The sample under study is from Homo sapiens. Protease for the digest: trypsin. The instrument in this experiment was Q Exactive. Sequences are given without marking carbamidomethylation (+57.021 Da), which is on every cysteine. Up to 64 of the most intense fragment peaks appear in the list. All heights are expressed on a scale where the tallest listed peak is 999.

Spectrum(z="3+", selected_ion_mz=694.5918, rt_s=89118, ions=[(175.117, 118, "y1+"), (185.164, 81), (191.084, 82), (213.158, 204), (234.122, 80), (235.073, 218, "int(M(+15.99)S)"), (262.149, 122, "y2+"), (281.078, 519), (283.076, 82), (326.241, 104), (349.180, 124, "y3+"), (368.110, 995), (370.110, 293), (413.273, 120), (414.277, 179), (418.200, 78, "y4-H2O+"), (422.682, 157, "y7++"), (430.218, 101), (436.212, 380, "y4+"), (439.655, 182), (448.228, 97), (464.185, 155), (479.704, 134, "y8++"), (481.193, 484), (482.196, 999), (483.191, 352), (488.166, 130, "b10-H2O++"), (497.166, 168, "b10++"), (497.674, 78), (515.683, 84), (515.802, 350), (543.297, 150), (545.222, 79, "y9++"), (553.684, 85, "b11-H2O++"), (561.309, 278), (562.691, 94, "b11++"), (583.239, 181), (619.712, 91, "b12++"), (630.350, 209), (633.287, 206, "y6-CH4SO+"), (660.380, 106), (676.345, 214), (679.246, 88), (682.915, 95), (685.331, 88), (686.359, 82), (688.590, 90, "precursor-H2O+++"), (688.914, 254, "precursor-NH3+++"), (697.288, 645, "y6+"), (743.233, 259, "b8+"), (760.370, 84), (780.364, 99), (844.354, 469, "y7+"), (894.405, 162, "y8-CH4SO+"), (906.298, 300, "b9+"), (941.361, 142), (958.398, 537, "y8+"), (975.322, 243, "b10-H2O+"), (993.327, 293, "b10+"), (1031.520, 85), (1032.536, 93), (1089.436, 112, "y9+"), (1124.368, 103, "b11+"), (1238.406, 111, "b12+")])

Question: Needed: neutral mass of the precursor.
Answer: By the relation M = (m/z − 1.00728) × 3, M is 2080.754 Da.

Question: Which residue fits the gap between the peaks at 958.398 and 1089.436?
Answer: The spacing comes out at 131.038. That corresponds to methionine (M), residue mass 131.040.

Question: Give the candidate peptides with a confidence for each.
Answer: {"GGHM(+15.99)DDGGYSMNFNM(+15.99)SSSR": 0.99}

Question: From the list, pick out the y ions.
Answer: y1, y2, y3, y4, y6, y7, y8 and y9.

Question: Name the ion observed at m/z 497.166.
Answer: At m/z 497.166 the ion is b10++, which denotes the first 10 residues (GGHMDDGGYS), charge 2+.